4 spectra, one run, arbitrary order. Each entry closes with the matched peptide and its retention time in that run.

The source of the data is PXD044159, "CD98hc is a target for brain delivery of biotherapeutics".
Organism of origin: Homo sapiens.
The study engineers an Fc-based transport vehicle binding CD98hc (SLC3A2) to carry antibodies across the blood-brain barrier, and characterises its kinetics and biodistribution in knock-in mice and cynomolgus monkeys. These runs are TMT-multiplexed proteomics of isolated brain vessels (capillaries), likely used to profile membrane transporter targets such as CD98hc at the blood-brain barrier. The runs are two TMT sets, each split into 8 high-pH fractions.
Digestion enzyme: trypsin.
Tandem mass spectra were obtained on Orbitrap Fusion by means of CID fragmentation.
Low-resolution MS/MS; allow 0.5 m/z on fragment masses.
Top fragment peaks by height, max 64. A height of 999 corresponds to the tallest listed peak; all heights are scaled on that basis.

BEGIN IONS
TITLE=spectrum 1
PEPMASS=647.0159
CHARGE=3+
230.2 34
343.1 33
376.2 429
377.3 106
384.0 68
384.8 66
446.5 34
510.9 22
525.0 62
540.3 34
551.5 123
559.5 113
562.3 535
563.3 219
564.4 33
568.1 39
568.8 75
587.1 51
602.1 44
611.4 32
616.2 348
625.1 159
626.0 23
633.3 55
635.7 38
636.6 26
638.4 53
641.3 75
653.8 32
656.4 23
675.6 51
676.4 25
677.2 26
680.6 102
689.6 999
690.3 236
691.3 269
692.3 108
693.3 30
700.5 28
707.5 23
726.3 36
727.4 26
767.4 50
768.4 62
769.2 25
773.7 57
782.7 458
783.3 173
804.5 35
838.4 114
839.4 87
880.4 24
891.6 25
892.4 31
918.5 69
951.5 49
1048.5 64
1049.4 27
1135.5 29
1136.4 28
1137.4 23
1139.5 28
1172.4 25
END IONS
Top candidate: C(cam)LIHDGAAPISLEWK(tmt) (confidence 99%)
Matched peaks:
m/z 376.2: y1
m/z 377.3: y1 iso1
m/z 551.5: y7²⁺
m/z 559.5: b11-H2O²⁺
m/z 562.3: y2
m/z 563.3: y2 iso1
m/z 625.1: b12²⁺
m/z 680.6: b13-H2O²⁺
m/z 689.6: b13²⁺
m/z 691.3: y3
m/z 692.3: y3 iso1
m/z 767.4: b7
m/z 782.7: b14²⁺
m/z 804.5: y4
m/z 838.4: b8
m/z 891.6: y5
m/z 1048.5: b10
m/z 1049.4: b10 iso1
m/z 1135.5: b11
RT: 114.0 min

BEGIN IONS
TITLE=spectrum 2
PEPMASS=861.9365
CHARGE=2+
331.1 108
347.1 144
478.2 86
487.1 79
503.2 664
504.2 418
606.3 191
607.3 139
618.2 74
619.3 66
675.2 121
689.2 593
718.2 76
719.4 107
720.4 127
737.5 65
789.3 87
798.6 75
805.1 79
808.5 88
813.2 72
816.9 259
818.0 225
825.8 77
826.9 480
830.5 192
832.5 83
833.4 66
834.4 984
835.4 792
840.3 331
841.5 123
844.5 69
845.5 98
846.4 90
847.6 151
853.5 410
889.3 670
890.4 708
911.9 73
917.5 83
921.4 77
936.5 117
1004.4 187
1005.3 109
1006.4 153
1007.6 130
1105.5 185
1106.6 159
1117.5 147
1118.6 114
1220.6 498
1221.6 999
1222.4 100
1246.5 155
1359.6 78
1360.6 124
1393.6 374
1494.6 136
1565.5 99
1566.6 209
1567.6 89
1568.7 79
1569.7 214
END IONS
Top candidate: (tmt)-TFQLDTAVDRPC(cam)A (confidence 99%)
Matched peaks:
m/z 331.1: b1
m/z 347.1: y3
m/z 478.2: b2
m/z 503.2: y4
m/z 606.3: b3
m/z 618.2: y5
m/z 719.4: b4
m/z 737.5: b11²⁺
m/z 834.4: b5
m/z 889.3: y8
m/z 917.5: b6-H2O
m/z 1004.4: y9
m/z 1005.3: y9 iso1
m/z 1006.4: b7
m/z 1105.5: b8
m/z 1106.6: b8 iso1
m/z 1117.5: y10
m/z 1118.6: y10 iso1
m/z 1220.6: b9
m/z 1359.6: b10-NH3
RT: 90.7 min

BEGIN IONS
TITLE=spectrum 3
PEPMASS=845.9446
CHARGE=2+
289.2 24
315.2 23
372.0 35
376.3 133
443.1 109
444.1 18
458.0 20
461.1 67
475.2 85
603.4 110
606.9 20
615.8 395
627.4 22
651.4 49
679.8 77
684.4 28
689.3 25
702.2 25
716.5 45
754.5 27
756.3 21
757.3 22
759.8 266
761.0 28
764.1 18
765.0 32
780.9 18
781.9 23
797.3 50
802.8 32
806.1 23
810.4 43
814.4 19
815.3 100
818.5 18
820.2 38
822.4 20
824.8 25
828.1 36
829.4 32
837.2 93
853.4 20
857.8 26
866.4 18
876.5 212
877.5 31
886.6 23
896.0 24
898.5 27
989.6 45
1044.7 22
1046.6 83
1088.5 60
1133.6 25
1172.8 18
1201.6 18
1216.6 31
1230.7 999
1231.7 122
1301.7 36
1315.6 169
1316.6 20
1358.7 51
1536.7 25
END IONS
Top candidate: TAC(cam)GAPSGIC(cam)LQVK(tmt) (confidence 99%)
Matched peaks:
m/z 372.0: b4-H2O
m/z 376.3: y1
m/z 443.1: b5-H2O
m/z 444.1: b5-H2O iso1
m/z 461.1: b5
m/z 475.2: y2
m/z 603.4: y3
m/z 615.8: y9²⁺
m/z 627.4: b7-H2O
m/z 651.4: y10²⁺
m/z 679.8: y11²⁺
m/z 684.4: b8-H2O
m/z 702.2: b8
m/z 716.5: y4
m/z 759.8: y12²⁺
m/z 797.3: b9-H2O
m/z 815.3: b9
m/z 837.2: p-H2O²⁺
m/z 876.5: y5
m/z 877.5: y5 iso1
m/z 989.6: y6
m/z 1046.6: y7
m/z 1088.5: b11
m/z 1133.6: y8
m/z 1216.6: b12
m/z 1230.7: y9
m/z 1231.7: y9 iso1
m/z 1301.7: y10
m/z 1315.6: b13
m/z 1316.6: b13 iso1
m/z 1358.7: y11
RT: 69.4 min

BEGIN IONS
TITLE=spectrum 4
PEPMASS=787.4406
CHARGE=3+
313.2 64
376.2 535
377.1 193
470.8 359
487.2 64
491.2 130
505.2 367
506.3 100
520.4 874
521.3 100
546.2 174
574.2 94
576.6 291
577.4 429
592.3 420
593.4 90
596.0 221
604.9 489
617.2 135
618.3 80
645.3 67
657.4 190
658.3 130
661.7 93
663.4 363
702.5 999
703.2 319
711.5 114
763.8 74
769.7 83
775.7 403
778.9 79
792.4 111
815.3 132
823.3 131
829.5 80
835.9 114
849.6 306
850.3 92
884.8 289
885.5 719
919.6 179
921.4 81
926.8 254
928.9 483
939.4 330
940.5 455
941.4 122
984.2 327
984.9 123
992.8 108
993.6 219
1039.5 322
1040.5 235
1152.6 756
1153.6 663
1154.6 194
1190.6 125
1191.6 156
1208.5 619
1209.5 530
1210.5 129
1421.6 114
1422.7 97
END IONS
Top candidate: (tmt)-TVLNPGEVLPTAFEASEK(tmt) (confidence 99%)
Matched peaks:
m/z 376.2: y1
m/z 377.1: y1 iso1
m/z 487.2: y2-H2O
m/z 505.2: y2
m/z 506.3: y2 iso1
m/z 520.4: b8²⁺
m/z 574.2: y3-H2O
m/z 592.3: y3
m/z 593.4: y3 iso1
m/z 596.0: y9-H2O²⁺
m/z 604.9: y9²⁺
m/z 645.3: y4-H2O
m/z 657.4: b4
m/z 661.7: y10²⁺
m/z 663.4: y4
m/z 711.5: b12²⁺
m/z 775.7: y12²⁺
m/z 792.4: y5
m/z 849.6: b14²⁺
m/z 919.6: b16-H2O²⁺
m/z 921.4: y6-H2O
m/z 928.9: b16²⁺
m/z 939.4: y6
m/z 940.5: b7
m/z 941.4: b7 iso1
m/z 984.2: b17-H2O²⁺
m/z 1039.5: b8
m/z 1040.5: b8 iso1
m/z 1152.6: b9
m/z 1153.6: b9 iso1
m/z 1190.6: y9-H2O
m/z 1191.6: y9-NH3
m/z 1208.5: y9
m/z 1209.5: y9 iso1
m/z 1421.6: b12
m/z 1422.7: b12 iso1
RT: 161.3 min